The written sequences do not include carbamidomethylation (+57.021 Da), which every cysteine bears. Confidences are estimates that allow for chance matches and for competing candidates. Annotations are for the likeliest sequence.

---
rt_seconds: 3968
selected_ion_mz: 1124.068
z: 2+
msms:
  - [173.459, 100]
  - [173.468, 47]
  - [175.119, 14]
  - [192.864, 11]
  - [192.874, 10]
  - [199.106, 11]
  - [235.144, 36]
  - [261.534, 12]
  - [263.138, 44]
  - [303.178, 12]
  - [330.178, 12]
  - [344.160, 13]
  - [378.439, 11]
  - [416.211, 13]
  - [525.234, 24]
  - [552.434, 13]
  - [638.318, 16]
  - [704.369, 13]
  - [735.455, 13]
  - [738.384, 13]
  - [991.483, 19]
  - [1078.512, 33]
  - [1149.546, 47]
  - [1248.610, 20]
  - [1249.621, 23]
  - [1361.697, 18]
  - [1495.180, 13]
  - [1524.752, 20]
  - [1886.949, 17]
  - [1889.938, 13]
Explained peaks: 175.119: y1, 303.178: y2, 704.369: y6, 991.483: y9, 1078.512: y10, 1149.546: y11, 1248.610: y12, 1361.697: y13, 1524.752: y14, 263.138: b2, 235.144: a2, 199.106: PT internal, 525.234: PTYY internal, 638.318: PTYYI internal, 1249.621: y12 isotope
Top hit: YVVPTYYIVASSEASSNLQR - high, 99%
Calculated monoisotopic mass: 2246.1219 Da | Matched intensity: 53%

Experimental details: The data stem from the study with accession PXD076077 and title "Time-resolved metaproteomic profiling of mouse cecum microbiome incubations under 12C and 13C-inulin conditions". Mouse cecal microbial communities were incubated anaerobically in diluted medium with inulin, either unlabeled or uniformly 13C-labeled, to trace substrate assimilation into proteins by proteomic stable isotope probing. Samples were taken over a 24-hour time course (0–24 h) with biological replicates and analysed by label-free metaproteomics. Digestion enzyme: trypsin. Run on Orbitrap Fusion, fragmented with HCD.